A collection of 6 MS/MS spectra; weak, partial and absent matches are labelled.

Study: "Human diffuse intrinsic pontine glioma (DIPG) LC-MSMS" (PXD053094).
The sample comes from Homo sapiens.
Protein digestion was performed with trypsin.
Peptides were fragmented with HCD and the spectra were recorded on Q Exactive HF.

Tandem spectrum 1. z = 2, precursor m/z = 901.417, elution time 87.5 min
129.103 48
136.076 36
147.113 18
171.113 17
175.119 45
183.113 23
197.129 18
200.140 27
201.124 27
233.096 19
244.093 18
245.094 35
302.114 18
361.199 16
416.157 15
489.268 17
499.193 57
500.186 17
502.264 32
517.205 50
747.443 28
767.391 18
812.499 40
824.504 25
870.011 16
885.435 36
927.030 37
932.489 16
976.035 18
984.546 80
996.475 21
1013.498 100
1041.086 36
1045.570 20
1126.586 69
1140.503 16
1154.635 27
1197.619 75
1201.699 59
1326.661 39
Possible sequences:
- MTDQEAIQD(-h2o)LWQWR, probability 85%
- none of these, probability 15%
Molecular formula: C80H116N22O24S
Observed mass: 1800.819 Da
Residues whose order the peaks leave open: M1-T2, D3-Q4, D9-Q12
Annotation: y1 = 175.119 | y2 = 361.199 | y6 = 885.435 | y7 = 1013.498 | y8 = 1126.586 | y9 = 1197.619 | y10 = 1326.661 | b2 = 233.096 | y7-NH3 = 996.475

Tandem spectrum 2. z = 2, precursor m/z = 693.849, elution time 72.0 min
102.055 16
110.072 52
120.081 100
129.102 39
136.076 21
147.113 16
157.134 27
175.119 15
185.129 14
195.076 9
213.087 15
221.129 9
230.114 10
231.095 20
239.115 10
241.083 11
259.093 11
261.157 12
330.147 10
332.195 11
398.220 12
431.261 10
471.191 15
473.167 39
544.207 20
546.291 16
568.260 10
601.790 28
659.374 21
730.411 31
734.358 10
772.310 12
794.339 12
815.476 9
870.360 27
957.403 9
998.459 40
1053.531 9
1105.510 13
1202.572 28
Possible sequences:
- LAPD(-h2o)YDALDVANK, probability 45%
- LAPDYD(-h2o)ALDVANK, probability 45%
Same sequence; the site is what is uncertain.
Observed mass: 1385.683 Da
Annotation for the leading candidate: y1 = 147.113 | y2 = 261.157 | y3 = 332.195 | y4 = 431.261 | y5 = 546.291 | y6 = 659.374 | y7 = 730.411 | y10 = 1105.510 | y11 = 1202.572 | y11++ = 601.790 | b2 = 185.129 | y1-H2O = 129.102 | a2 = 157.134 | PD(-h2o)YD internal = 473.167 | PD(-h2o)YDA internal = 544.207 | imm Y = 136.076

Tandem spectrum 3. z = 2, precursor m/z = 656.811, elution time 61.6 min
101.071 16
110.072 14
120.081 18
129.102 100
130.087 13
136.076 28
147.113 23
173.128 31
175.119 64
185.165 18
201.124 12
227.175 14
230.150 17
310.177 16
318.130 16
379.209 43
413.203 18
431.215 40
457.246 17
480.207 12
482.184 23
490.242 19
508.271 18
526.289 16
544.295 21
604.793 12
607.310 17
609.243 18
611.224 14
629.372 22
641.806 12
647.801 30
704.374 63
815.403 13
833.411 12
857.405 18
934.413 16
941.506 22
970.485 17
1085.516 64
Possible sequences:
- SLQEEPVEGFR, carrying a sodium ion in place of a proton (+21.982 Da) at an undetermined site, probability 90%
Observed mass: 1311.607 Da
Annotation: y1 = 175.119 | y3 = 379.209 | y6 = 704.374 | y7 = 833.411 | b2 = 201.124 | b4 = 480.207 | b5 = 609.243 | b8 = 934.413 | y4-H2O = 490.242 | y7-H2O = 815.403 | a2 = 173.128 | precursor-H2O++ = 647.801 | imm Q = 101.071 | imm F = 120.081

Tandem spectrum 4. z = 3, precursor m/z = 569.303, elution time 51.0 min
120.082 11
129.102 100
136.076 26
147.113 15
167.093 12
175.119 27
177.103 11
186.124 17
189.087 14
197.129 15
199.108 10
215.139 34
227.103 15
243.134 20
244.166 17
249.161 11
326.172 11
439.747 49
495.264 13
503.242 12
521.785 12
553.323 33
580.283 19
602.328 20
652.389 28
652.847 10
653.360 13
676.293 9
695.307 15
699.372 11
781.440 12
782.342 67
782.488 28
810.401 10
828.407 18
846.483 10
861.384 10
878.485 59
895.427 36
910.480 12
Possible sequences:
- DTGKTPVEPEVAIH(cam)R, probability 70%
- none of these, probability 30%
Observed mass: 1704.887 Da
Annotation: y1 = 175.119 | y4 = 553.323 | y5 = 652.389 | y6 = 781.440 | y7 = 878.485 | y7++ = 439.747 | y10++ = 602.328 | y11++ = 652.847 | b5 = 503.242 | b7 = 699.372 | b8 = 828.407 | y8-H2O++ = 495.264 | b8-H2O = 810.401 | a2 = 189.087 | PVE internal = 326.172

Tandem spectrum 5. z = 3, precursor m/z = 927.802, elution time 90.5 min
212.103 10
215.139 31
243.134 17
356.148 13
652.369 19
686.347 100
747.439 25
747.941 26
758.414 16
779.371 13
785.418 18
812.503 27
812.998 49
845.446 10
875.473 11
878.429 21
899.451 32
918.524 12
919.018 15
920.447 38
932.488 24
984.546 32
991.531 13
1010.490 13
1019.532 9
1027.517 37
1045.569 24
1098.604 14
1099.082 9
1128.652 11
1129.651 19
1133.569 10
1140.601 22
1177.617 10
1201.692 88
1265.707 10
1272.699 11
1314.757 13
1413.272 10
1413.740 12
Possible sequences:
- EKPYFPIPEEYTFIQNVPLE(cam)DR, probability 25%
- EKPYFPIPEEYTFIQNVPLED(cam)R, probability 15%
- none of these, probability 60%
Same sequence; the site is what is uncertain.
Observed mass: 2780.384 Da
Annotation for the leading candidate: y5 = 686.347 | y6 = 785.418 | y7 = 899.451 | y8 = 1027.517 | y9 = 1140.601 | y16++ = 1010.490 | b7 = 875.473 | PEE internal = 356.148

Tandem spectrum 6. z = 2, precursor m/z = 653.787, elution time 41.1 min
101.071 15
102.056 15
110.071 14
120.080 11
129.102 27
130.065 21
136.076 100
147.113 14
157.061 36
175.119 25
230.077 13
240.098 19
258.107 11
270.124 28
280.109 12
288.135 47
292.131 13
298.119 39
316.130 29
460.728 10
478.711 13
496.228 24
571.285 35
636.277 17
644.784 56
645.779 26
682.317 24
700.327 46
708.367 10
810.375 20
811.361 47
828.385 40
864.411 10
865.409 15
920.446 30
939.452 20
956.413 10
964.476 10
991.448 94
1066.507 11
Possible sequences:
- EWYQETH(cam)EK, probability 45%
- EWYQETHE(cam)K, probability 30%
- none of these, probability 25%
Same sequence; the site is what is uncertain.
Observed mass: 1305.559 Da
Annotation for the leading candidate: y1 = 147.113 | y4 = 571.285 | y5 = 700.327 | y6 = 828.385 | y7 = 991.448 | y7++ = 496.228 | b2 = 316.130 | y1-H2O = 129.102 | y5-H2O = 682.317 | y6-H2O = 810.375 | y6-NH3 = 811.361 | b2-H2O = 298.119 | a1 = 102.056 | a2 = 288.135 | precursor-H2O++ = 644.784 | QE-H2O internal = 240.098 | QE internal = 258.107 | YQ internal = 292.131 | imm Q = 101.071 | imm H = 110.071 | imm Y = 136.076